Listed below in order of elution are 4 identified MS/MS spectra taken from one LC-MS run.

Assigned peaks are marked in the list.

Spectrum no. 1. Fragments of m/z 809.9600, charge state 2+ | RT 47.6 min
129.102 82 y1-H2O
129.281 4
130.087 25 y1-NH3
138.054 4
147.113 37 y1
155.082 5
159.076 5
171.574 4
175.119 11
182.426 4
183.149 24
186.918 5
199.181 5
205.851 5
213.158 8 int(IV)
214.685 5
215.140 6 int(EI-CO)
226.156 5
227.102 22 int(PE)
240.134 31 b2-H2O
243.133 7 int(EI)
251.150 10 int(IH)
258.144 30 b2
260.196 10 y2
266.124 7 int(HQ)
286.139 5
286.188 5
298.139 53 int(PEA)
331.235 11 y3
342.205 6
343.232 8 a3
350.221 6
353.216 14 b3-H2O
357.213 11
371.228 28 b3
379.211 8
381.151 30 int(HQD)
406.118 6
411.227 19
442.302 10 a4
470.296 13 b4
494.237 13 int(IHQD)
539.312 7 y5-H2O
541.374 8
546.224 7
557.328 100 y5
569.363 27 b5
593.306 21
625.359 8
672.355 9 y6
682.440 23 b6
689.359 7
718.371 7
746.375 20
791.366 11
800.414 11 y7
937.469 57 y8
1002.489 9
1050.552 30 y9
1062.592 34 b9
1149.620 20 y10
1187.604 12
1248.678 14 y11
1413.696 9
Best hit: KEIVVIHQDPEALK 0.99
Calculated monoisotopic mass: 1617.9090 Da; Precursor mass error: -2.2 ppm; Protein match: Isoleucine--tRNA ligase, cytoplasmic (IARS1, P41252); Position in protein: 848-861

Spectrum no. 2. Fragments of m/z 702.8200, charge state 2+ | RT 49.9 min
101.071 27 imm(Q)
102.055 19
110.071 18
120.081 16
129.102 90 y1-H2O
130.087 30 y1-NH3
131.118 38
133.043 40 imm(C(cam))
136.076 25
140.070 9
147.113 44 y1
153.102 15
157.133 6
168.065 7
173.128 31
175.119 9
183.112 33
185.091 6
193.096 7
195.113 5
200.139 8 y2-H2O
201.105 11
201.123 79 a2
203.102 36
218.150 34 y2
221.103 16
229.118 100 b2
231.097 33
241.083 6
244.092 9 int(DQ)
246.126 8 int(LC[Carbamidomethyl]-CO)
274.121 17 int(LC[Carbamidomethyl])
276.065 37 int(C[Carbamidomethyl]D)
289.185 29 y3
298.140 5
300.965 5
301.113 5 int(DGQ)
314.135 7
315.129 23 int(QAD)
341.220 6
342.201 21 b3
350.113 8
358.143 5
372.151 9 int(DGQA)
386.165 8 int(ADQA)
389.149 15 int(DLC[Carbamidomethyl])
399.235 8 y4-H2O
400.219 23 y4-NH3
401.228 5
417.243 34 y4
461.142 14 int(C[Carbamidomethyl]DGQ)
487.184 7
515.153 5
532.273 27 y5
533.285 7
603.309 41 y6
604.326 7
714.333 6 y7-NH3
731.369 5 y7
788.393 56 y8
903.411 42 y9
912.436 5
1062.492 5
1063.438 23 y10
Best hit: IDLC[Carbamidomethyl]DGQADQAAK 0.90
Calculated monoisotopic mass: 1403.6351 Da; Precursor mass error: -6.9 ppm; Protein match: Constitutive coactivator of PPAR-gamma-like protein 1 (FAM120A, Q9NZB2); Position in protein: 822-834

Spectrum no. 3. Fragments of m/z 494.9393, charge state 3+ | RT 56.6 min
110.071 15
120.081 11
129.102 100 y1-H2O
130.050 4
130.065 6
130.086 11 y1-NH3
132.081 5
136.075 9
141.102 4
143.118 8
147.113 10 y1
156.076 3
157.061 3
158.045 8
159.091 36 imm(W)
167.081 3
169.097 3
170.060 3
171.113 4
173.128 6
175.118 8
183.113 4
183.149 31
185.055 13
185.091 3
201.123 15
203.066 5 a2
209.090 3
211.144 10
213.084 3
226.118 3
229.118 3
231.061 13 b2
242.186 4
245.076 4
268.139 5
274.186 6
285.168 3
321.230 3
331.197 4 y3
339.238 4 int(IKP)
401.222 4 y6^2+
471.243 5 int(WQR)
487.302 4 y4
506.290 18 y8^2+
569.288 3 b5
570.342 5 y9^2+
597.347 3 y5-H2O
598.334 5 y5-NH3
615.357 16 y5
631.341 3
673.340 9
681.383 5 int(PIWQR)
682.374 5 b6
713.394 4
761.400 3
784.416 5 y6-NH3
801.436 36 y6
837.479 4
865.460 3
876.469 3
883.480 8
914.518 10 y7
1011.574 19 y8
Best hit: N[Deamidated]DIKPIWQRPSK 0.99
Calculated monoisotopic mass: 1481.7991 Da; Precursor mass error: -2.0 ppm; Protein match: Endoplasmin (HSP90B1, P14625); Position in protein: 337-348

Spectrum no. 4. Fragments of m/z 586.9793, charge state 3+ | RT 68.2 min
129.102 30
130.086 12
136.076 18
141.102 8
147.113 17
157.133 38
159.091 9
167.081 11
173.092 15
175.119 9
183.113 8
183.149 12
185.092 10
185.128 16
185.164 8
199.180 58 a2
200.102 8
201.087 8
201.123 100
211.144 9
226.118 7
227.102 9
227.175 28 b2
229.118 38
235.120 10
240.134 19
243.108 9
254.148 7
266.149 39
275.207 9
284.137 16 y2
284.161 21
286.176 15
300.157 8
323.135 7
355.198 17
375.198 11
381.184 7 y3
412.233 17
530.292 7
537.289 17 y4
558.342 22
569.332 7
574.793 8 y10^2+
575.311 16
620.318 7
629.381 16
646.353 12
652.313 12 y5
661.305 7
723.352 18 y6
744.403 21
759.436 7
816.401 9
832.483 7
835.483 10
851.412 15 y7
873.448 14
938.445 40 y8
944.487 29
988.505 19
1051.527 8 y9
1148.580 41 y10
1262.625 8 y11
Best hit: LLAAQNPLSQADRPHQ 0.99
Calculated monoisotopic mass: 1757.9173 Da; Precursor mass error: -0.7 ppm; Protein match: Splicing factor 3B subunit 4 (SF3B4, Q15427); Position in protein: 194-209

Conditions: Origin (species): Homo sapiens. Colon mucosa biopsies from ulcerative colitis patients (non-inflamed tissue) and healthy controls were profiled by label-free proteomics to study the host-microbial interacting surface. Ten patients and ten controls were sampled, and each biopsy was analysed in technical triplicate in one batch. Sample details: material: colon mucosa biopsy (sigmoid); clinical group: ulcerative colitis (non-inflamed tissue); method: nanoLC C18, Q Exactive Plus, positive DDA, label-free. Fragmented by HCD.